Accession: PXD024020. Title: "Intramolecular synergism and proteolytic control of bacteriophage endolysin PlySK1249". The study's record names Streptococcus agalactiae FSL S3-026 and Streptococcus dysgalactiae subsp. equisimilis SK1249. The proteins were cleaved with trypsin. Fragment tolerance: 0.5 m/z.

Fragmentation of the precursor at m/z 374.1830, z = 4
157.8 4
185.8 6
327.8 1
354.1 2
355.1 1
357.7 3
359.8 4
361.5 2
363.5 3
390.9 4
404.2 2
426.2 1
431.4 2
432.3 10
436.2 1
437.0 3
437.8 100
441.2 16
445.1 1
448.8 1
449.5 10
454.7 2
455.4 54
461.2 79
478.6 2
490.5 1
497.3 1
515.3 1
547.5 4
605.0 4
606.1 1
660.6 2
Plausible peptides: {"LATDNVHHSENTR": "confident"}
Modified residues: none
Precursor mass error: +0.7 ppm
Explained intensity: 32%
Backbone bonds with an ion: 5 of 12
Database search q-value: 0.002
Precursor neutral mass: 1492.703 Da
Fragment matches: 441.2 = y(7) 2+ | 461.2 = y(12) 3+ | 547.5 = y(9) 2+ | 605.0 = y(10) 2+ | 660.6 = b(12) 2+